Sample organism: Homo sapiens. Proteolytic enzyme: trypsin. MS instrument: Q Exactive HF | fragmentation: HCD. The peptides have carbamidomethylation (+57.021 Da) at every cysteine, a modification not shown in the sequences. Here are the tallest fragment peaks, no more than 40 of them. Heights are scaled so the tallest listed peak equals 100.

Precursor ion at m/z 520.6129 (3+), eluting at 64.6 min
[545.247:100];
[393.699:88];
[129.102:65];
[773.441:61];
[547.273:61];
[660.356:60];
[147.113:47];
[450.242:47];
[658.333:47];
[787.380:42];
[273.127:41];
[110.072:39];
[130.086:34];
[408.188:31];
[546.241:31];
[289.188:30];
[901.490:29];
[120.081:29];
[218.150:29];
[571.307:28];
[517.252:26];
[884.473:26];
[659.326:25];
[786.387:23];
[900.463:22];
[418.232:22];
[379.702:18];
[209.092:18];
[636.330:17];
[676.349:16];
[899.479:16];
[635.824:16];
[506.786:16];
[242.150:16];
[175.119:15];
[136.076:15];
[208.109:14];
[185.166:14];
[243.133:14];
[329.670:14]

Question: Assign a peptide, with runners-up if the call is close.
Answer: [Gln->pyro-Glu]-QPAEHLQLLEEAAK
Confidence in the match: good, 90%
Alternatives: nothing close

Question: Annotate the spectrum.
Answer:
immonium H	110.072
y1-H2O	129.102
y1-NH3	130.086
y1	147.113
b2	209.092
y2	218.150
internal LQ	242.150
internal LE	243.133
y3	289.188
y4	418.232
b5	546.241
y5	547.273
b6	659.326
y6	660.356
y7	773.441
b7	787.380
y8-NH3	884.473
b8	900.463
y8	901.490

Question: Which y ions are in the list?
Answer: y1, y2, y3, y4, y5, y6, y7 and y8.

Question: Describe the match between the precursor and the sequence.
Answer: The calculated value is m/z 520.6070, and the resulting error is +11.4 ppm.

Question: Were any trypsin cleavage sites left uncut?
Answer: None present.